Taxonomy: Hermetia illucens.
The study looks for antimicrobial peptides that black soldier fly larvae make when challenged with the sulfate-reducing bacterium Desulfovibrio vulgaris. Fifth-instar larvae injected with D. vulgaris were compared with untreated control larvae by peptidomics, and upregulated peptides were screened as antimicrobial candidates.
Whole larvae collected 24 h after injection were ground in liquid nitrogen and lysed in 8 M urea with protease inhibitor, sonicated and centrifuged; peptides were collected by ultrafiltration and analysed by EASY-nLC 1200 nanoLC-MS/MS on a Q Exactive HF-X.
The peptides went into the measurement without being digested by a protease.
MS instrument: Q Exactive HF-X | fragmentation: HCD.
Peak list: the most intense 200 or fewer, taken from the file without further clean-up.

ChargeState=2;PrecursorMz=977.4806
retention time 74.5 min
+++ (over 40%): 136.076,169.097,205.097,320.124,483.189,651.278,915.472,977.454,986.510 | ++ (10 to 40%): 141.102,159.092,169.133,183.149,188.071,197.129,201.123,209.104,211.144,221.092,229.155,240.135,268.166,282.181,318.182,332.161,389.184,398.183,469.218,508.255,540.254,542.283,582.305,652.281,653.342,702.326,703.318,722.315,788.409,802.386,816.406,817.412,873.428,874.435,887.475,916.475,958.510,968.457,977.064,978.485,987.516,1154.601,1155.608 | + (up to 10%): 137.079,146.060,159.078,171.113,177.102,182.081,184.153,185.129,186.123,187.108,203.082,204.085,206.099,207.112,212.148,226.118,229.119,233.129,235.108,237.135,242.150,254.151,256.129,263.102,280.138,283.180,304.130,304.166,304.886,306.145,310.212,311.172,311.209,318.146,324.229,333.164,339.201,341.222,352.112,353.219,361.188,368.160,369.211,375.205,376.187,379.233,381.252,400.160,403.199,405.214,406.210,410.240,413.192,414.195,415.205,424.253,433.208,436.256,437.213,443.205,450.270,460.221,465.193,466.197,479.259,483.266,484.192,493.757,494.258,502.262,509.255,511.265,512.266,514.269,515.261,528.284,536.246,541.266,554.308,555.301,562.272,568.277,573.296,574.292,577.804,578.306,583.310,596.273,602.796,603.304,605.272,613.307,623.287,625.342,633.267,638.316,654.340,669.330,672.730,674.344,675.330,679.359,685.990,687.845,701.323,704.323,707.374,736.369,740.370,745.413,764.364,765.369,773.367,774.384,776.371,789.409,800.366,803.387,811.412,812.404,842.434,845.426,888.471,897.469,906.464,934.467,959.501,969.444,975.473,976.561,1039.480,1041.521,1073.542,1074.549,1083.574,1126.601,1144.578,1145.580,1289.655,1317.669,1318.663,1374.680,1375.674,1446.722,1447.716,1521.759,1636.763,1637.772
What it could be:
  LPYHAAYVAPAYGFDLW (0.99)
Elemental formula: C98H128N20O23
Theoretical neutral mass: 1952.9461 Da
Intensity explained: 57%
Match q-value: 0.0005
Fragment matches: 205.097: y1, 318.182: y2, 433.208: y3, 800.366: y6, 968.457: y8, 1039.480: y9, 211.144: b2, 511.265: b4, 582.305: b5, 653.342: b6, 816.406: b7, 915.472: b8, 986.510: b9, 493.757: b9²⁺, 1083.574: b10, 542.283: b10²⁺, 1154.601: b11, 577.804: b11²⁺, 1317.669: b12, 1374.680: b13, 687.845: b13²⁺, 1521.759: b14, 1636.763: b15, 562.272: y4-H2O, 897.469: b8-H2O, 183.149: a2, 554.308: a5, 625.342: a6, 788.409: a7, 887.475: a8, 958.510: a9, 1126.601: a11, 240.135: int(APA), 268.166: int(VAP), 280.138: int(HAA), 306.145: int(AAY), 320.124: int(GFD), 332.161: int(PAY), 339.201: int(VAPA), 368.160: int(YGF), 376.187: int(FDL), 389.184: int(PAYG), 398.183: int(PYH), 403.199: int(APAY), 405.214: int(AAYV), 443.205: int(YHAA), 469.218: int(PYHA), 483.189: int(YGFD), 540.254: int(PYHAA), 651.278: int(PAYGFD), 703.318: int(PYHAAY), 136.076: Imm-Y, 159.092: Imm-W, 137.079: Imm-Y 13C, 184.153: a2 13C, 206.099: y1 13C, 212.148: b2 13C, 333.164: int(PAY) 13C, 484.192: int(YGFD) 13C, 494.258: b9²⁺ 13C, 512.266: b4 13C, 578.306: b11²⁺ 13C, 583.310: b5 13C, 652.281: int(PAYGFD) 13C, 654.340: b6 13C, 704.323: int(PYHAAY) 13C, 789.409: a7 13C, 817.412: b7 13C, 888.471: a8 13C, 916.475: b8 13C, 987.516: b9 13C, 1155.608: b11 13C, 1318.663: b12 13C, 1375.674: b13 13C, 1637.772: b15 13C